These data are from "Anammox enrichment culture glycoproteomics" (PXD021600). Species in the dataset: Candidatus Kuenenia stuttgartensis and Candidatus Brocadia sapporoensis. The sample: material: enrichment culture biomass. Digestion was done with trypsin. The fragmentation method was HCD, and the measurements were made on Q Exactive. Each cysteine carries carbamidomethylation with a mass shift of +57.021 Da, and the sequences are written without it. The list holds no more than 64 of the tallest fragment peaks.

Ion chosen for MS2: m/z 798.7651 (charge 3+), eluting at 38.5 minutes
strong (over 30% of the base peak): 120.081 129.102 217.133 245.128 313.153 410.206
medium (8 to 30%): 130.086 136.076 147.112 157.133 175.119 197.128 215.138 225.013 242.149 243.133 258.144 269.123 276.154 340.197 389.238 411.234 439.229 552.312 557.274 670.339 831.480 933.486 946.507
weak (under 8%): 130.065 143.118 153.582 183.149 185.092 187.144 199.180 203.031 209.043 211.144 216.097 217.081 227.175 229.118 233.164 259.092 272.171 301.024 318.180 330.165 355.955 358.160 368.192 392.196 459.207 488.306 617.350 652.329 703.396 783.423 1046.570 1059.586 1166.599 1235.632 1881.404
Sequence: MKLTDFIVSEAIITEIQSVEK, 90%
Modified residues: none
Error: -1.2 ppm
Matched intensity: 19%
Cleavages seen: 6 of 20
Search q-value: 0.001
Source protein: PTS EIIA type-2 domain-containing protein (ptsN_3, A0A2C9CFF5)
Residues: 1-21
Assigned peaks: F immonium 120.081, y1-H2O 129.102, y1-NH3 130.086, y1 147.112, y2-H2O 258.144, y2 276.154, y6 703.396, y8 933.486, y9 1046.570, b11 1235.632